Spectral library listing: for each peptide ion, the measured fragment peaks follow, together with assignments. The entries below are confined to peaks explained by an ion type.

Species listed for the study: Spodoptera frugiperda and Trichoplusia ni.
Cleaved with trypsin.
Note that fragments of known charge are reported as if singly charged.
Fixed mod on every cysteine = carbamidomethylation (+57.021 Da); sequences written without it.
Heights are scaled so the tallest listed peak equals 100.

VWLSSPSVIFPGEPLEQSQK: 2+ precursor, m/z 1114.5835
{120.081, 11.4} [immonium F]
{129.102, 6.5} [y(1)-H2O]
{147.113, 5.9} [y(1)]
{159.092, 24.7} [immonium W]
{167.082, 4.7} [int. SP-H2O]
{183.149, 4.4} [int. PL-CO]
{185.092, 8.0} [int. SP]
{211.144, 4.6} [int. PL]
{258.162, 19.9} [a(2)]
{266.150, 12.9} [int. PSV-H2O]
{272.175, 8.7} [int. WL-CO]
{284.124, 8.4} [int. PGE]
{284.160, 16.3} [int. PSV]
{286.155, 84.4} [b(2)]
{300.169, 6.8} [int. WL]
{340.188, 5.3} [int. EPL]
{353.182, 4.6} [int. LEQ-H2O]
{362.204, 7.1} [y(3)]
{371.192, 4.4} [int. LEQ]
{397.244, 9.6} [int. PSVI]
{399.238, 12.6} [b(3)]
{473.238, 6.6} [y(4)-NH3]
{490.264, 12.5} [y(4)]
{544.314, 6.7} [int. PSVIF]
{619.304, 10.3} [y(5)]
{623.304, 4.5} [int. PGEPLE]
{829.442, 58.9} [y(7)]
{1015.505, 8.3} [y(9)]
{1095.534, 8.4} [y(10)-NH3]
{1112.558, 100.0} [y(10)]
{1241.618, 5.2} [y(11)-H2O]
{1259.627, 37.2} [y(11)]
{1372.712, 18.7} [y(12)]
{1655.867, 19.0} [y(15)]
Confidence in the match: 99%

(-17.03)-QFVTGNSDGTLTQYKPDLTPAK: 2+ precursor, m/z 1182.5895
{129.102, 21.1} [y(1)-H2O]
{130.086, 10.5} [y(1)-NH3]
{136.076, 4.2} [immonium Y]
{141.102, 8.1} [int. PA-CO]
{147.113, 27.6} [y(1)]
{159.077, 4.7} [int. TG]
{169.097, 9.4} [int. PA]
{201.123, 8.7} [y(2)-NH3]
{202.082, 5.1} [int. NS]
{213.086, 5.0} [int. PD]
{215.139, 4.1} [int. TL]
{218.150, 14.3} [y(2)]
{230.113, 4.6} [int. TQ]
{259.106, 4.6} [b(2)]
{273.119, 15.7} [int. TGN]
{292.165, 5.6} [int. YK]
{297.192, 6.1} [y(3)-H2O]
{315.203, 100.0} [y(3)]
{326.169, 7.3} [int. PDL]
{330.181, 7.1} [a(3)]
{358.177, 15.2} [b(3)]
{360.152, 3.9} [int. TGNS]
{416.250, 15.3} [y(4)]
{427.218, 10.1} [int. PDLT]
{441.213, 16.4} [b(4)-H2O]
{459.224, 25.6} [b(4)]
{498.235, 11.6} [b(5)-H2O]
{511.327, 3.6} [y(5)-H2O]
{529.336, 11.8} [y(5)]
{630.292, 3.5} [b(6)]
{717.319, 6.9} [b(7)]
{723.406, 6.3} [y(7)-H2O]
{741.414, 56.7} [y(7)]
{869.509, 18.0} [y(8)]
{972.401, 4.9} [b(10)-H2O]
{1032.570, 17.0} [y(9)]
{1143.609, 11.2} [y(10)-NH3]
{1160.625, 6.3} [y(10)]
{1261.680, 18.8} [y(11)]
{1374.771, 4.8} [y(12)]
{1532.829, 7.8} [y(14)]
{1734.890, 6.1} [y(16)]
Confidence in the match: 99%

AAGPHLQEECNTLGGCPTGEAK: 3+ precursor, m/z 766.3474
{110.070, 13.7} [immonium H]
{115.085, 7.7} [a(2)]
{129.102, 18.3} [y(1)-H2O]
{130.086, 8.9} [y(1)-NH3]
{133.043, 29.4} [immonium C(cam)]
{143.081, 7.6} [b(2)]
{147.113, 17.8} [y(1)]
{171.113, 5.9} [int. LG]
{187.144, 8.2} [int. TL-CO]
{198.087, 9.6} [int. NT-H2O]
{199.107, 7.2} [int. PT]
{215.139, 4.4} [int. TL]
{216.098, 11.8} [int. NT]
{218.150, 16.1} [y(2)]
{226.118, 4.5} [int. AGP]
{275.080, 16.3} [int. CN]
{358.117, 7.4} [int. CNT-H2O]
{376.128, 5.0} [int. CNT]
{385.171, 15.3} [int. PTGE]
{404.214, 22.5} [y(4)]
{434.214, 8.2} [b(5)]
{456.209, 11.1} [int. PTGEA]
{505.264, 6.5} [y(5)]
{519.305, 9.6} [a(6)]
{547.301, 16.1} [b(6)]
{584.305, 5.7} [y(6)-H2O]
{602.314, 66.8} [y(6)]
{675.357, 18.6} [b(7)]
{702.315, 6.1} [b(13)-H2O^2]
{762.347, 9.2} [y(7)]
{804.398, 23.3} [b(8)]
{819.364, 20.8} [y(8)]
{876.386, 100.0} [y(9)]
{933.442, 41.8} [b(9)]
{989.471, 31.6} [y(10)]
{1090.518, 6.9} [y(11)]
{1093.472, 19.7} [b(10)]
{1207.516, 10.0} [b(11)]
{1290.550, 27.0} [b(12)-H2O]
{1308.564, 17.1} [b(12)]
Confidence in the match: 99%

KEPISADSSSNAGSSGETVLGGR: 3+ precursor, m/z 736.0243
{129.066, 14.2} [int. AG]
{147.076, 9.5} [int. SS-CO]
{157.061, 11.9} [int. SS-H2O]
{158.092, 13.3} [y(1)-NH3]
{159.077, 11.7} [int. SA]
{173.128, 14.8} [int. IS-CO]
{175.072, 8.9} [int. SS]
{175.119, 35.9} [y(1)]
{183.149, 35.7} [int. PI-CO]
{186.088, 10.7} [int. NA]
{187.071, 11.6} [int. AD]
{201.123, 13.2} [int. IS]
{202.082, 11.5} [int. SN]
{211.144, 16.1} [int. PI]
{232.140, 12.0} [y(2)]
{240.134, 45.5} [b(2)-H2O]
{258.144, 27.5} [b(2)]
{274.102, 19.1} [int. SAD]
{289.161, 71.9} [y(3)]
{298.175, 13.4} [int. PIS]
{402.245, 75.2} [y(4)]
{468.282, 25.6} [b(4)]
{484.238, 19.6} [int. PISAD]
{501.315, 33.3} [y(5)]
{602.363, 68.7} [y(6)]
{731.405, 26.8} [y(7)]
{741.378, 21.2} [b(7)]
{788.425, 94.2} [y(8)]
{828.411, 9.8} [b(8)]
{875.458, 74.2} [y(9)]
{897.428, 12.3} [b(9)-H2O]
{915.441, 10.3} [b(9)]
{962.490, 44.2} [y(10)]
{984.465, 19.8} [b(10)-H2O]
{1001.499, 11.6} [y(11)-H2O]
{1002.482, 22.8} [b(10)]
{1019.510, 100.0} [y(11)]
{1090.548, 20.1} [y(12)]
{1098.500, 10.9} [b(11)-H2O]
{1116.511, 15.0} [b(11)]
{1187.556, 17.6} [b(12)]
Confidence in the match: 99%